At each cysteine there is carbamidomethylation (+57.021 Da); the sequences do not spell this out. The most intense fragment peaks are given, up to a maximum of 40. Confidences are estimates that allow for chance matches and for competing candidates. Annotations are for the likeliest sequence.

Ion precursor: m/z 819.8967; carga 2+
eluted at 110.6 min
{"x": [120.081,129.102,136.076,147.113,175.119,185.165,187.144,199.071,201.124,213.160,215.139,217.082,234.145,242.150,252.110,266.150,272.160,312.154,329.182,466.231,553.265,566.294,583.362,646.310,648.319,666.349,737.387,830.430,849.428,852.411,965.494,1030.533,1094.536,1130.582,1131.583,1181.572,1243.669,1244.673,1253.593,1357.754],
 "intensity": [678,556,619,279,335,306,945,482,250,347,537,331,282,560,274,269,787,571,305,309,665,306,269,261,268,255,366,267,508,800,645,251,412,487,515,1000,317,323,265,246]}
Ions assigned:
y1 147.113
y2 234.145
y4 466.231
y5 553.265
y6 666.349
y7 737.387
y8 852.411
y9 965.494
y10 1094.536
y11 1181.572
b2 217.082
y1-H2O 129.102
y12-H2O²⁺ 646.310
b2-H2O 199.071
b3-H2O 312.154
int(ALS) 272.160
int(SLQ) 329.182
Likeliest peptide: ESLQSEIDALSTMSK
Certainty: 99%
Mods: none
Calculated mass: 1637.7818 Da
Precursor mass error: -1.8 ppm
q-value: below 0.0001
Precursor neutral mass: 1637.779 Da
Stretches of unproven order: E1-S2, L3-Q4, T12-M13

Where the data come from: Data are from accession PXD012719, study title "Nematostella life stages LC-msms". The biological source of the sample is Nematostella vectensis. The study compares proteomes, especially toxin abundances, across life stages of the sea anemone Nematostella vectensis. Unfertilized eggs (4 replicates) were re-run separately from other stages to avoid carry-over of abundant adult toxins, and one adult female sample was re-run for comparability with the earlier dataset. Proteins were proteolysed with trypsin. How were the spectra acquired? On Q Exactive, using HCD.